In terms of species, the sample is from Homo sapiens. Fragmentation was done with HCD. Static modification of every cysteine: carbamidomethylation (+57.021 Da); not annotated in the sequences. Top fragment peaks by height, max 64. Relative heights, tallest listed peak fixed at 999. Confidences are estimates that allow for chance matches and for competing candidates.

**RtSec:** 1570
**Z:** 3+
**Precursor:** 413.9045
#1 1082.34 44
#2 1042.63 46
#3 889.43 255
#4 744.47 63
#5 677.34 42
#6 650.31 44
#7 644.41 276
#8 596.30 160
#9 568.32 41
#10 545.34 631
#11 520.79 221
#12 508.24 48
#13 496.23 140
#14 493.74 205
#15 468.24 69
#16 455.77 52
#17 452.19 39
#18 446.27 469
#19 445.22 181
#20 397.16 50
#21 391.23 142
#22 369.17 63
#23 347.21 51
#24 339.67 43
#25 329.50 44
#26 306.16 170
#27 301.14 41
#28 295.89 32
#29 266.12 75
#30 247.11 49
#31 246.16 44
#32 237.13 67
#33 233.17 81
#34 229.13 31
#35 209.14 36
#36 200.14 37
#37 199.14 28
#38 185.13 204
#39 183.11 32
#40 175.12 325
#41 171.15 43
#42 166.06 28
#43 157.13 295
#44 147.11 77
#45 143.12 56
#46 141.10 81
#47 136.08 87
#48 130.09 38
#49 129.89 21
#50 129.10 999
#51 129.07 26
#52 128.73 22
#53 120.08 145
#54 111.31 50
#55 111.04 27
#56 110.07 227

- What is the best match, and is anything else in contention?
  1) AKMGAHVVVTAR - 98%

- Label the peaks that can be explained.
  175.12 y1, 246.16 y2, 347.21 y3, 446.27 y4, 545.34 y5, 644.41 y6, 391.23 y7²⁺, 520.79 y10²⁺, 200.14 b2, 596.30 b6, 229.13 y2-NH3, 183.11 b2-NH3, 339.67 b7-NH3²⁺, 266.12 internal-GAH, 110.07 H immonium

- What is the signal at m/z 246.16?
  m/z: 246.16 | Ion: y2 | Description: the last 2 residues (AR), charge 1+

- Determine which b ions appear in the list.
  b2 and b6.

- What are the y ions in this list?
  y1, y2, y3, y4, y5, y6, y7 and y10.